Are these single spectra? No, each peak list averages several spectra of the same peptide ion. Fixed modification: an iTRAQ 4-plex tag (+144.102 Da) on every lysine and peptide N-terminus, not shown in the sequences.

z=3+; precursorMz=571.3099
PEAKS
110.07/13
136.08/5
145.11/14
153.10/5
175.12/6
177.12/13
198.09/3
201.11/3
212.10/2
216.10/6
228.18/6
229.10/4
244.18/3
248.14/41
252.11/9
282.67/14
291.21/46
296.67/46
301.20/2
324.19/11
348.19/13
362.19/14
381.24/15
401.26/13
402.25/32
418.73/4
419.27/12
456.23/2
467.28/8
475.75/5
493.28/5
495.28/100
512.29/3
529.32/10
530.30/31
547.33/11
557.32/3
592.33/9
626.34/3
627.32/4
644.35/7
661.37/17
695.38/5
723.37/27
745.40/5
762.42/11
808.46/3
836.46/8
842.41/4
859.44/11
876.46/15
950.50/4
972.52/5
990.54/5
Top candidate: VHNPMINTNQQK
Chance of being right: 0.99
Could also be: none in contention
Modifications: only the fixed ones
Molecular formula: C67[13C]6H122N22[15N]2O21S
Calculated monoisotopic mass: 1710.9079 Da
Cleavages seen: 11 of 11
Assignments:
291.21 y1
419.27 y2
547.33 y3
661.37 y4
762.42 y5
876.46 y6
244.18 b1
381.24 b2
495.28 b3
248.14 b3^2
592.33 b4
296.67 b4^2
723.37 b5
362.19 b5^2
836.46 b6
418.73 b6^2
950.50 b7
475.75 b7^2
401.26 y2-H2O
402.25 y2-NH3
529.32 y3-H2O
530.30 y3-NH3
644.35 y4-NH3
745.40 y5-NH3
859.44 y6-NH3
972.52 y7-NH3
467.28 a3
695.38 a5
808.46 a6
198.09 NT-H2O internal
201.11 PM-CO internal
212.10 NP internal
216.10 NT internal
229.10 PM internal
252.11 HN internal
456.23 NPMI internal
110.07 immonium H
145.11 intact tag

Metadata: Origin (species): Plasmodium falciparum. Fragmentation technique: HCD.